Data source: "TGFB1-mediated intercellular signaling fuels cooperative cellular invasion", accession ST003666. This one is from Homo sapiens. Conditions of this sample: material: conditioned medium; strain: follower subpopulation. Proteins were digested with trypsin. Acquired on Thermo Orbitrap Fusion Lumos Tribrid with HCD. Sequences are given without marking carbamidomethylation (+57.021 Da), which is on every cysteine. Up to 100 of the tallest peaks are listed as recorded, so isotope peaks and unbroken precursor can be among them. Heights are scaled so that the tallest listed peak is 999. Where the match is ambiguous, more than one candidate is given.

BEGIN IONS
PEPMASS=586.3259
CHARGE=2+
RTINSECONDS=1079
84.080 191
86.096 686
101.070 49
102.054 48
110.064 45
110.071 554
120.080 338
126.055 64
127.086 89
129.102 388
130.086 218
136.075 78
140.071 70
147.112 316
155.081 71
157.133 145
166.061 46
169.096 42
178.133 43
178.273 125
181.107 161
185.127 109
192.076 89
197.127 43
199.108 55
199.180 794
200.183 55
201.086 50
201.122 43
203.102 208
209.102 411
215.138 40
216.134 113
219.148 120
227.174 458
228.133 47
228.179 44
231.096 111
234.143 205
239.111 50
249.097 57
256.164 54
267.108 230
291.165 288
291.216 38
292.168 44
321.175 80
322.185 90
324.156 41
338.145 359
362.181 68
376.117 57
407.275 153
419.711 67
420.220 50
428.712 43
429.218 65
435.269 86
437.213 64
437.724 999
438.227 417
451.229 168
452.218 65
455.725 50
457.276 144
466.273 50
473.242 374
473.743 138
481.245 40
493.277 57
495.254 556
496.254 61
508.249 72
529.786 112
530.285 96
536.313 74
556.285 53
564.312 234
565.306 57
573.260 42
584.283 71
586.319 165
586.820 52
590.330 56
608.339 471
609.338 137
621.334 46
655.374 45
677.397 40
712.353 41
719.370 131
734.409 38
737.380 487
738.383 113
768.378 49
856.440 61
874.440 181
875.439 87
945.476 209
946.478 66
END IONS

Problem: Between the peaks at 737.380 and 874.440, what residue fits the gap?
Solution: gap=137.060; residue=histidine (H); residue mass=137.059

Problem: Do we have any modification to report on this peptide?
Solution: No, none.

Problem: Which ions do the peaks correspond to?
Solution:
ion	m/z
y(1)	147.112
y(2)	234.143
y(3)	291.165
y(5)	495.254
y(6)	608.339
y(7)	737.380
y(8)	874.440
y(8)²⁺	437.724
y(9)	945.476
y(9)²⁺	473.242
y(10)²⁺	529.786
b(2)	227.174
b(4)	435.269
b(5)	564.312
b(6)	677.397
y(1)-H2O	129.102
y(1)-NH3	130.086
y(2)-H2O	216.134
y(4)-H2O	420.220
y(6)-H2O	590.330
y(7)-H2O	719.370
a(2)	199.180
a(4)	407.275
a(5)	536.313
internal-LA-CO	157.133
internal-AH-CO	181.107
internal-LA	185.127
internal-AH	209.102
internal-HE-CO	239.111
internal-HE-H2O	249.097
internal-HE	267.108
internal-LAH	322.185
internal-AHE	338.145
internal-HEIG	437.213
internal-LAHE	451.229
imm K-NH3	84.080
imm L/I	86.096
imm E	102.054
imm H	110.071
imm F	120.080
a(2) 13C	200.183
b(2) 13C	228.179
y(3) 13C	292.168
y(8)²⁺ 13C	438.227
y(9)²⁺ 13C	473.743
y(5) 13C	496.254
y(10)²⁺ 13C	530.285
y(6) 13C	609.338
y(7) 13C	738.383
y(8) 13C	875.439
y(9) 13C	946.478

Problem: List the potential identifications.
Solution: LLAHEIGFGSK - 99%

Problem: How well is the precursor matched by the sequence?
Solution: The error is -2.1 ppm relative to the theoretical m/z of 586.3271.

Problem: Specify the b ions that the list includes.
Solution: b2, b4, b5 and b6.

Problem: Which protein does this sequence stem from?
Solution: Parkinson disease protein 7 (PARK7, Q99497), residues 112 to 122.

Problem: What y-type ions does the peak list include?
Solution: y1, y2, y3, y5, y6, y7, y8, y9 and y10.